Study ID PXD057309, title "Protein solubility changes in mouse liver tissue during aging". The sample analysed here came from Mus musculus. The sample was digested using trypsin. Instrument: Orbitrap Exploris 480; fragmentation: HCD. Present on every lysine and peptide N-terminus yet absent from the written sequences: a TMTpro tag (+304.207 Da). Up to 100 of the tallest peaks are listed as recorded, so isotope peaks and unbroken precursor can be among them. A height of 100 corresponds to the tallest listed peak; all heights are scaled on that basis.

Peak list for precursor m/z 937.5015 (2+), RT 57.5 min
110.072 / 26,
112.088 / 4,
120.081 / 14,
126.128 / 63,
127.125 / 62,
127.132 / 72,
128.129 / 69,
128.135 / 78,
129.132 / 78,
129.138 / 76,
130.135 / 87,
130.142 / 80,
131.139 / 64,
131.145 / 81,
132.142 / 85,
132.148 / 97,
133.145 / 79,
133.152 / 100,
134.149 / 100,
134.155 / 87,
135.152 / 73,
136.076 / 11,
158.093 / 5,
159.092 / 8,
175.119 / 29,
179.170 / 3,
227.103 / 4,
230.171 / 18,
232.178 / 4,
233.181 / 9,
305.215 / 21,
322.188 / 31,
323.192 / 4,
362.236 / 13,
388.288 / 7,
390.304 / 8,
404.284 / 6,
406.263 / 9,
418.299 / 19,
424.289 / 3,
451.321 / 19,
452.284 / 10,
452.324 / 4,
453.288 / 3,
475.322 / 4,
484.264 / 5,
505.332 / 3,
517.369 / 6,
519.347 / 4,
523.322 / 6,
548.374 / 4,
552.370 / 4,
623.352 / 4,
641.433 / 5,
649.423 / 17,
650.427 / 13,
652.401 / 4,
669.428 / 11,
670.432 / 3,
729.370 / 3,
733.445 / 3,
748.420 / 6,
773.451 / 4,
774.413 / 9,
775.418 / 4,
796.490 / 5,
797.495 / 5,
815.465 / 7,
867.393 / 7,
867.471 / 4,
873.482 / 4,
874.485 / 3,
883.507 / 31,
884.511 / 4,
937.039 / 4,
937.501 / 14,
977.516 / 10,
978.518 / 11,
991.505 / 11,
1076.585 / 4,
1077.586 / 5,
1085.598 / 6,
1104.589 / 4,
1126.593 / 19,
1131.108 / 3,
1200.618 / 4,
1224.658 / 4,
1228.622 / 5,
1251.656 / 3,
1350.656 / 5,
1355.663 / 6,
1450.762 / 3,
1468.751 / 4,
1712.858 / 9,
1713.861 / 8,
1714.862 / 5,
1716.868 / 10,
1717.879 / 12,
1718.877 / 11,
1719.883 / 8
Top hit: TINDQDLFLYTAR
Conf.: 0.90
Also possible: none
Elemental formula: C78[13C]7H133N19[15N]2O26
Precursor mass error: -1.2 ppm
Bonds covered: 7 of 12
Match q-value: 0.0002
Measured neutral mass: 1872.988 Da
Order not fixed by the main ion series: N3-D4, Q5-D6, L9-A12
Identified fragments: y1 (175.119), y5 (623.352), y7 (883.507), y9 (1126.593), y11 (1355.663), y12 (1468.751), b1 (406.263), b2 (519.347), b4 (748.420), b6 (991.505), b7 (1104.589), b8 (1251.656), y1-17 (158.093), precursor(2+) (937.501), imm. R-17 (112.088), imm. F (120.081), imm. Y (136.076), cleaved tag (305.215), reporter ion (126.128), reporter ion (127.125), reporter ion (127.132), reporter ion (128.129), reporter ion (128.135), reporter ion (129.132), reporter ion (129.138), reporter ion (130.135), reporter ion (130.142), reporter ion (131.139), reporter ion (131.145), reporter ion (132.142), reporter ion (132.148), reporter ion (133.145), reporter ion (133.152), reporter ion (134.149), reporter ion (134.155), reporter ion (135.152), y7 13C (884.511)